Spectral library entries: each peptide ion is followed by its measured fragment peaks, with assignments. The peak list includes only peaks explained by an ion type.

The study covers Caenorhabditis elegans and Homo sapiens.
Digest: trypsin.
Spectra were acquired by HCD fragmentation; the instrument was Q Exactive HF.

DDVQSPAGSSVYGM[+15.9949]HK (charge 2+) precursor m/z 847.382
129.102 449 y1-H2O
130.086 321 y1-NH3
136.075 110 imm Y
147.113 703 y1
198.088 237 int(AGS-H2O)
203.066 194 a2
216.097 664 int(AGS)
231.062 580 b2
266.163 174 y2-H2O
284.172 207 y2
302.136 399 a3
312.119 157 b3-H2O
313.152 234 int(QSP)
330.130 771 b3
458.187 184 b4
488.231 239 y4
543.273 208 y11-CH4SO^2
545.227 157 b5
575.273 587 y11^2
587.294 278 y5-CH4SO
651.297 241 y5
917.454 279 y9-CH4SO
981.456 280 y9
1052.476 166 y10
1085.538 875 y11-CH4SO
1149.534 999 y11
1172.578 304 y12-CH4SO
1236.567 413 y12
Conf.: 99%